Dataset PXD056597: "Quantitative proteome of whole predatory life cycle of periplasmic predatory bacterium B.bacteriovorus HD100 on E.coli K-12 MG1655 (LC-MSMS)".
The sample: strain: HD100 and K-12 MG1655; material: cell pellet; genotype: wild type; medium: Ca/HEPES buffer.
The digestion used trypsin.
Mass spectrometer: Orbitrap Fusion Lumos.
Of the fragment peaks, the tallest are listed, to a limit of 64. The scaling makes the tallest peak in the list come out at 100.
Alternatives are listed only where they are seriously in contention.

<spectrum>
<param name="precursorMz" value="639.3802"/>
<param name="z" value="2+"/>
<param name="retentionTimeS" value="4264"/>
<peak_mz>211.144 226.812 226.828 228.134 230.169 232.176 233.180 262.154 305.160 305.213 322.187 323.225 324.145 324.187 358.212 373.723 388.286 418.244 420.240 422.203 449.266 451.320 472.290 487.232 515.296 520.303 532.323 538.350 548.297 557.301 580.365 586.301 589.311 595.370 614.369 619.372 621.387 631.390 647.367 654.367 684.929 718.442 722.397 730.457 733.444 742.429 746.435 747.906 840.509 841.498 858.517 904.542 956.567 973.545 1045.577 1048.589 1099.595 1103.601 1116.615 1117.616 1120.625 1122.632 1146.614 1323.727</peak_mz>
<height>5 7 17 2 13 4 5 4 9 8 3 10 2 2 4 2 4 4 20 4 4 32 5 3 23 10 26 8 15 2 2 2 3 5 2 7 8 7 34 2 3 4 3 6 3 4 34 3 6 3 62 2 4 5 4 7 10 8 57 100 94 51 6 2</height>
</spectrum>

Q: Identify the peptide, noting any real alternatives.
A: (tmtpro)-DQVVPLFR (confident)

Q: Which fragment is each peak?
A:
y2-NH3: 305.160
tag ion: 305.213
y2: 322.187
int(PLF): 358.212
y3-NH3: 418.244
b1: 420.240
y4-NH3: 515.296
a2: 520.303
y4: 532.323
b2: 548.297
y5-NH3: 614.369
a3: 619.372
y5: 631.390
b3: 647.367
a4: 718.442
y6: 730.457
b4: 746.435
y7-NH3: 841.498
y7: 858.517
b6: 956.567

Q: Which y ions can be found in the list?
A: y2, y4, y5, y6 and y7.